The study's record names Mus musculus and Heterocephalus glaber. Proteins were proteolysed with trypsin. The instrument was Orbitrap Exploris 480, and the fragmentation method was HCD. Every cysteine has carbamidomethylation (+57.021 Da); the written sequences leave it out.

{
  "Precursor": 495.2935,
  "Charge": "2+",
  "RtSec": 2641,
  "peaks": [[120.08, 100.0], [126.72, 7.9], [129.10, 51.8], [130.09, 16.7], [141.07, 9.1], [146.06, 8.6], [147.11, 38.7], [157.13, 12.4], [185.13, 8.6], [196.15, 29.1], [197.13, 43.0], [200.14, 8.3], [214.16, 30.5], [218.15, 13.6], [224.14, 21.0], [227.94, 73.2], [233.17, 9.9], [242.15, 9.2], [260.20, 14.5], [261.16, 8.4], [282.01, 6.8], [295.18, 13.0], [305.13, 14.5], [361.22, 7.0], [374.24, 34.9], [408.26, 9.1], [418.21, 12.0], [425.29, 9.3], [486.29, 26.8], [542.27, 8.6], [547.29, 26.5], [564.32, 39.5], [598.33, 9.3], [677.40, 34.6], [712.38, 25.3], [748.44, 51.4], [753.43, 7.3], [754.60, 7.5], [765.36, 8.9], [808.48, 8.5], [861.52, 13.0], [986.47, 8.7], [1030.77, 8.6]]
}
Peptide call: QLALW(+3.99)NLK (0.90)
Mods: oxidation to kynurenine on W5; Formula: C46H76N12O12; Error: +1.9 ppm; Explained intensity: 57%; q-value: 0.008; Measured neutral mass: 988.572 Da; Order not shown by the fragments: none
Fragment ions: y1-H2O at 129.10, y6 at 748.44, y4 at 564.32, y1 at 147.11, y3 at 374.24, y5 at 677.40, a2 at 214.16, prec-H2O 2+ at 486.29, y4-NH3 at 547.29, b6-H2O at 712.38, b2-H2O at 224.14, y1-NH3 at 130.09, y2 at 260.20, internal-W(+3.99)N at 305.13, b3-H2O at 295.18, y7 at 861.52, internal-LA-CO at 157.13, internal-LW(+3.99)N at 418.21, b5-H2O at 598.33, b2 at 242.15, b4-H2O at 408.26, internal-LA at 185.13